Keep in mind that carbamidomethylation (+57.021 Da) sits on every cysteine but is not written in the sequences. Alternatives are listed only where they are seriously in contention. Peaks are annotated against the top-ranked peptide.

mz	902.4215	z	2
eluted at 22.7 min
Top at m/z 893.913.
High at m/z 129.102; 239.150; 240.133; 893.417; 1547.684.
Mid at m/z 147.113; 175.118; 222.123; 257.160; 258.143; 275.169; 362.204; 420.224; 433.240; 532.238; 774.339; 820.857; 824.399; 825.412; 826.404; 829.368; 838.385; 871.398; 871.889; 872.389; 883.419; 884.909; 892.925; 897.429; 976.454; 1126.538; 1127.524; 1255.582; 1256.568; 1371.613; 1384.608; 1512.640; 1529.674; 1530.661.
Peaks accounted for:
147.113,y_1
275.169,y_2
362.204,y_3
433.240,y_4
897.429,y_8
1126.538,y_10
1255.582,y_11
1384.608,y_12
1547.684,y_13
774.339,y_13++
838.385,y_14++
257.160,b_2
420.224,b_3
1371.613,b_11
1529.674,b_13
829.368,b_14++
129.102,y_1-H2O
258.143,y_2-NH3
1530.661,y_13-NH3
239.150,b_2-H2O
240.133,b_2-NH3
532.238,b_4-NH3
1512.640,b_13-NH3
820.857,b_14-NH3++
893.417,parent-H2O++
893.913,parent-NH3++
Leading candidate: QKYEETQAELEASQK with a sodium ion in place of a proton (+21.982 Da) (unlocalised) (0.90)
Precursor neutral mass: 1802.828 Da

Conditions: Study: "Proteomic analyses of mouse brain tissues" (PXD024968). Material from Mus musculus was analysed. Proteolysis was carried out with trypsin. The spectra come from Q Exactive HF, and fragmentation was by HCD.